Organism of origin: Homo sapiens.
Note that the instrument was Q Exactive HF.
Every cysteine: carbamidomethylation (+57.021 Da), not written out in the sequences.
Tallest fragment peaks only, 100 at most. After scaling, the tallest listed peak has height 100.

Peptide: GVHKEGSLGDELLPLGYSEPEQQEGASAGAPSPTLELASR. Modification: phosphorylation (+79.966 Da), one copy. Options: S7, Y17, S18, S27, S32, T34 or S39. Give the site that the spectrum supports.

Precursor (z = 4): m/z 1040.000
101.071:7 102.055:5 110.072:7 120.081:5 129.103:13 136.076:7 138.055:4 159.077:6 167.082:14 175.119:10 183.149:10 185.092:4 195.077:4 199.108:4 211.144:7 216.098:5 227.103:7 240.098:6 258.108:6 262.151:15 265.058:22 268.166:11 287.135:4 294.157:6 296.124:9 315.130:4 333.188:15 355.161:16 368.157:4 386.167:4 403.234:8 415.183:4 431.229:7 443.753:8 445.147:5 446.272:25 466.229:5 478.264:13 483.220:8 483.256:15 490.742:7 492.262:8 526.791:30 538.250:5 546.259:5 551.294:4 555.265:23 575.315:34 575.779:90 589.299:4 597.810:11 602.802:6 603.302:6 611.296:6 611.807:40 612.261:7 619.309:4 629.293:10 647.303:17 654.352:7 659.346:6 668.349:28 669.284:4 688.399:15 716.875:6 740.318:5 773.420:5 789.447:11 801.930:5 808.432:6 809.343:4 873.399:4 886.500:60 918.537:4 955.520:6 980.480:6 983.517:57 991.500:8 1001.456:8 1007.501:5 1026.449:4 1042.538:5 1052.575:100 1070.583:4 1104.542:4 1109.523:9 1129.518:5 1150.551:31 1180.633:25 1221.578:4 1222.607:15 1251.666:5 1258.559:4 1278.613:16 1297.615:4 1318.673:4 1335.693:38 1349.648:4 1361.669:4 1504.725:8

The residue carrying it is S32: GVHKEGSLGDELLPLGYSEPEQQEGASAGAPS(ph)PTLELASR. y(8)^2 at 443.753, y(7) at 789.447 and y(8) at 886.500 can be explained by S32 but not by T34. Putting the modification on S32 matches y(10)^2 at 575.779, y(10) at 1150.551 and y(12) at 1278.613; putting it on S27 does not. The assignment to S32 agrees with y(4) at 446.272, y(5) at 575.315 and y(8) at 886.500, while the assignment to S39 does not.

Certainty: confident, 99%
Fragment annotation: 175.119 = y(1), 262.151 = y(2), 333.188 = y(3), 446.272 = y(4), 575.315 = y(5), 688.399 = y(6), 789.447 = y(7), 886.500 = y(8), 443.753 = y(8)^2, 1150.551 = y(10), 575.779 = y(10)^2, 1221.578 = y(11), 611.296 = y(11)^2, 1278.613 = y(12), 1349.648 = y(13), 294.157 = b(3), 551.294 = b(5), 808.432 = b(8), 980.480 = b(10), 490.742 = b(10)^2, 1109.523 = b(11), 555.265 = b(11)^2, 1222.607 = b(12), 611.807 = b(12)^2, 1335.693 = b(13), 668.349 = b(13)^2, 716.875 = b(14)^2, 773.420 = b(15)^2, 801.930 = b(16)^2, 991.500 = b(19)^2, 1104.542 = b(21)^2, 955.520 = y(9)-H3PO4, 1052.575 = y(10)-H3PO4, 526.791 = y(10)-H3PO4^2, 1180.633 = y(12)-H3PO4, 1251.666 = y(13)-H3PO4, 546.259 = b(11)-H2O^2, 602.802 = b(12)-H2O^2, 1318.673 = b(13)-NH3, 659.346 = b(13)-H2O^2, 129.103 = a(2), 159.077 = internal AS, 183.149 = internal LP-CO, 199.108 = internal PT, 211.144 = internal LP, 216.098 = internal GAS, 227.103 = internal EP, 240.098 = internal EQ-H2O, 258.108 = internal EQ, 265.058 = internal PS(ph), 268.166 = internal PLG, 287.135 = internal GASA, 315.130 = internal QEG, 355.161 = internal PEQ, 368.157 = internal EQQ-H2O, 386.167 = internal EQQ, 415.183 = internal LGDE, 431.229 = internal PLGY, 483.220 = internal PEQQ, 612.261 = internal PEQQE, 647.303 = internal PLGYSE, 669.284 = internal PEQQEG, 101.071 = imm(Q), 102.055 = imm(E), 110.072 = imm(H), 136.076 = imm(Y), 603.302 = b(12)-H2O^2 M+1